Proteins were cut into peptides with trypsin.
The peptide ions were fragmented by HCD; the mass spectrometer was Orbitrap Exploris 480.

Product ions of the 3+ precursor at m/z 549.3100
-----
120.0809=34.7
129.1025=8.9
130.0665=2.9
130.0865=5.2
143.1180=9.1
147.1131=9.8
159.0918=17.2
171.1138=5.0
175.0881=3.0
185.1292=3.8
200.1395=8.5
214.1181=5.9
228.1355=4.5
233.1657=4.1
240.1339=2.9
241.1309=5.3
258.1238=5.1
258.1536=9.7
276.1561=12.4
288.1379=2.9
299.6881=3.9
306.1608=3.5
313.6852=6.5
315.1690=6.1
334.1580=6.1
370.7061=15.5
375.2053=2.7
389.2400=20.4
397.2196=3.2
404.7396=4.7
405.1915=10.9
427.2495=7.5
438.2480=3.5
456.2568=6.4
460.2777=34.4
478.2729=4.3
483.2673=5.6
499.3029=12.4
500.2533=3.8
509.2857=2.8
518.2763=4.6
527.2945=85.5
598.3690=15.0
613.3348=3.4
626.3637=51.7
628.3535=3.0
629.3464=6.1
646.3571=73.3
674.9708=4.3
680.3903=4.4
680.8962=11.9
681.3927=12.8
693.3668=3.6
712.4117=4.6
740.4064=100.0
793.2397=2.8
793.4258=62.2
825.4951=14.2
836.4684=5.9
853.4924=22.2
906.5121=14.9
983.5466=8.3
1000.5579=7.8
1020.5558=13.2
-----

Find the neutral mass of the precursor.
Multiplying (m/z − 1.00728) by 3 gives a neutral mass of 1644.908 Da.

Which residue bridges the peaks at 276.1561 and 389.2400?
Spacing 113.0839 -> leucine or isoleucine (L/I), residue mass 113.0841.

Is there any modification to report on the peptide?
No modifications to list.

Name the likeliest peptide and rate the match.
TRPTAVNLFWALEK
Confidence in the match: high
Alternatives: none in contention

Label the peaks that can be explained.
147.1131: y1 | 276.1561: y2 | 389.2400: y3 | 460.2777: y4 | 646.3571: y5 | 793.4258: y6 | 397.2196: y6++ | 906.5121: y7 | 1020.5558: y8 | 258.1536: b2 | 456.2568: b4 | 527.2945: b5 | 626.3637: b6 | 313.6852: b6++ | 740.4064: b7 | 370.7061: b7++ | 853.4924: b8 | 427.2495: b8++ | 1000.5579: b9 | 629.3464: b11++ | 129.1025: y1-H2O | 130.0865: y1-NH3 | 130.0665: y2-NH3++ | 315.1690: y5-NH3++ | 241.1309: b2-NH3 | 438.2480: b4-H2O | 509.2857: b5-H2O | 836.4684: b8-NH3 | 499.3029: a5 | 598.3690: a6 | 712.4117: a7 | 825.4951: a8 | 143.1180: int AV-CO | 171.1138: int AV | 185.1292: int AL | 200.1395: int NL-CO | 214.1181: int VN | 228.1355: int NL | 258.1238: int WA | 306.1608: int FW-CO | 334.1580: int FW | 375.2053: int NLF | 405.1915: int FWA | 500.2533: int WALE | 518.2763: int LFWA | 120.0809: imm F | 159.0918: imm W

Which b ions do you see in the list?
b2, b4, b5, b6, b7, b8, b9 and b11.

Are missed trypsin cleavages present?
Zero missed sites.